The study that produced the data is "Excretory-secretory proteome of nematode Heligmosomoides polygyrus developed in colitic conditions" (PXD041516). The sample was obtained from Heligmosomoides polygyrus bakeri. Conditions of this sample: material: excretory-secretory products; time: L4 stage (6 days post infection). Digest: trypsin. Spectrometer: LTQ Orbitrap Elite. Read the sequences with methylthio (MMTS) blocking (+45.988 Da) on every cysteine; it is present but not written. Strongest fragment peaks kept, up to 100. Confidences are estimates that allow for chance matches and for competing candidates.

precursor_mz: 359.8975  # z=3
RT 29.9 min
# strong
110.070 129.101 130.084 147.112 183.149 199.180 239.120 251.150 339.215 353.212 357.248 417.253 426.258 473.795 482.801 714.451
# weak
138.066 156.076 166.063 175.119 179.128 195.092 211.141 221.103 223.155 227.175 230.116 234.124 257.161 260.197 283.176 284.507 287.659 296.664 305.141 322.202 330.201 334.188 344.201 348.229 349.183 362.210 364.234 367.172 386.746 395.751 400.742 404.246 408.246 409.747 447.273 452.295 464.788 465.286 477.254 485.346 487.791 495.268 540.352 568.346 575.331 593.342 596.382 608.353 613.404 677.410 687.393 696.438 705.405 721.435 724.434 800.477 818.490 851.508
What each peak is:
| m/z | ion |
|---|---|
| 110.070 | imm. H |
| 129.101 | y(1)-H2O |
| 130.084 | y(1)-NH3 |
| 147.112 | y(1) |
| 179.128 | y(3)++ |
| 199.180 | a(2) |
| 223.155 | internal IH-CO |
| 227.175 | b(2) |
| 251.150 | internal IH |
| 257.161 | internal QK |
| 260.197 | y(2) |
| 284.507 | y(7)+++ |
| 322.202 | y(8)+++ |
| 357.248 | y(3) |
| 364.234 | b(3) |
| 367.172 | internal HTQ |
| 400.742 | b(7)-H2O++ |
| 409.747 | b(7)++ |
| 417.253 | y(7)-H2O++ |
| 426.258 | y(7)++ |
| 447.273 | b(4)-H2O |
| 465.286 | b(4) |
| 473.795 | y(8)-H2O++ |
| 482.801 | y(8)++ |
| 485.346 | y(4) |
| 495.268 | internal HTQK |
| 575.331 | b(5)-H2O |
| 593.342 | b(5) |
| 596.382 | y(5)-NH3 |
| 613.404 | y(5) |
| 696.438 | y(6)-H2O |
| 714.451 | y(6) |
| 721.435 | b(6) |
| 800.477 | b(7)-H2O |
| 818.490 | b(7) |
| 851.508 | y(7) |
Assignment: LIHTQKPIK (confidence 0.99)
Molecular formula: C50H88N14O12 | Calculated monoisotopic mass: 1076.6706 Da | Bonds covered: 8 of 8 | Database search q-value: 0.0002 | Organism: Heligmosomoides polygyrus | Precursor neutral mass: 1076.671 Da | Order taken from the database: none